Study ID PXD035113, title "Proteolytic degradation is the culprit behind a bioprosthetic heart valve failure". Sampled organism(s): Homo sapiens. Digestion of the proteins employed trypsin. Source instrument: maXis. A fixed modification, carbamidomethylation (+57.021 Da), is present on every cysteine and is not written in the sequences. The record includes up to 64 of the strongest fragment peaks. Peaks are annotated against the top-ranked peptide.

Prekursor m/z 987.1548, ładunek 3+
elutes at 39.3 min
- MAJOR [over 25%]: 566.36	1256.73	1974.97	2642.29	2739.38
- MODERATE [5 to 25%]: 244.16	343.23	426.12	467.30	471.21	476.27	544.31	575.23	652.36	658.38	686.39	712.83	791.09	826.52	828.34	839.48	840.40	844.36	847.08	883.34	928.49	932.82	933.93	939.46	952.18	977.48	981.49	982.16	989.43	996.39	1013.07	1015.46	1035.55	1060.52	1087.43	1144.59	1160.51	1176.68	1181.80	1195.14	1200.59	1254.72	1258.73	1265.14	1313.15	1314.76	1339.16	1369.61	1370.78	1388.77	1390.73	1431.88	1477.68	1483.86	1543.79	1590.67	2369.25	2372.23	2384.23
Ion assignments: 244.16 -> y2, 566.36 -> y5, 826.52 -> y7, 1256.73 -> y11, 1370.78 -> y13, 1483.86 -> y14, 1144.59 -> y21++, 2642.29 -> y24, 2739.38 -> y25, 575.23 -> b5, 1087.43 -> b10, 928.49 -> y17-NH3++, 1313.15 -> y24-NH3++, 981.49 -> prec-NH3+++, 544.31 -> internal-PSVFL
Assignment: YGPPCPSCPAP(+15.99)EFLGGPSVFLFPPKPK
Match probability: 15%
Alternative assignments: YGPP(+15.99)CPSCPAPEFLGGPSVFLFPPKPK (10%); YGP(+15.99)PCPSCPAPEFLGGPSVFLFPPKPK (10%); other (65%)
The peaks do not settle the modification site.
Precursor neutral mass: 2958.443 Da